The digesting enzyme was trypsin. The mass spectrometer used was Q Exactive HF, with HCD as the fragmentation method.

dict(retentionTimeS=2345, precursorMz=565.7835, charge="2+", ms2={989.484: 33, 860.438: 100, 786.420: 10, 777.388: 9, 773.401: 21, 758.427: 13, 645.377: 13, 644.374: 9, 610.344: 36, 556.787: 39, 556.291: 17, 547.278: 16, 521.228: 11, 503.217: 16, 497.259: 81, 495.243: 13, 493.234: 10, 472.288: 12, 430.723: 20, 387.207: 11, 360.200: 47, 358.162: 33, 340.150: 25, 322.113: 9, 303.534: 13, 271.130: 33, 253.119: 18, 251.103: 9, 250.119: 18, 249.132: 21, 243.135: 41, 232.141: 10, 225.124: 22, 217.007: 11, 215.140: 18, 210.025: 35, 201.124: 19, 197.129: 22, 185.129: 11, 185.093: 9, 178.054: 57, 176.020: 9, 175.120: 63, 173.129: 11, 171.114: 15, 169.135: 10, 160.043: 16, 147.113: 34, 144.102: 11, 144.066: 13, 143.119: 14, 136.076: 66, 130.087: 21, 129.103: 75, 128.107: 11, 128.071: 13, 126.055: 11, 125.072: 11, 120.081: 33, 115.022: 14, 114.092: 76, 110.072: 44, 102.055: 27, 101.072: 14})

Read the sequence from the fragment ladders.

Converting the precursor at m/z 565.7835 (2+) to neutral mass gives 1129.552 Da.

y series | from C-terminus | start H2O + H+ (19.018):
y1 175.120: +156.102 = R
y2 232.141: +57.021 = G
y(n) 360.200: +128.059 = a gap that fits Q, or A + G (order open)
y(n) 497.259: +137.059 = H
y(n) 610.344: +113.085 = L/I
y(n) 773.401: +163.057 = Y
y(n) 860.438: +87.037 = S
y(n) 989.484: +129.046 = E
From the last y ion to the whole peptide (MH+): 141.08 = V with the terminal +42.01

b series, N-terminal end first, starting from the mass of a proton (1.007):
b(n) 271.130: +270.123 = a stretch of undetermined residues
b(n) 358.162: +87.032 = S
b(n) 521.228: +163.066 = Y

What the steps support is (+42.01)-VESYLH[128.059]GR; they leave the rest open. L = Leu or Ile.

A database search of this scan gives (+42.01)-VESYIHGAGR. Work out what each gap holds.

- GA: calculated 128.059, observed 128.059
The peptide's calculated mass is 1129.552 Da.

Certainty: good, 90%
Fragment assignments:
  175.120 y1
  232.141 y2
  360.200 y4
  497.259 y5
  249.132 y5++
  610.344 y6
  773.401 y7
  387.207 y7++
  860.438 y8
  430.723 y8++
  989.484 y9
  495.243 y9++
  271.130 b2
  358.162 b3
  521.228 b4
  253.119 b2-H2O
  340.150 b3-H2O
  503.217 b4-H2O
  114.092 a1
  243.135 a2
  493.234 a4
  251.103 SY internal
  102.055 imm. E
  110.072 imm. H
  136.076 imm. Y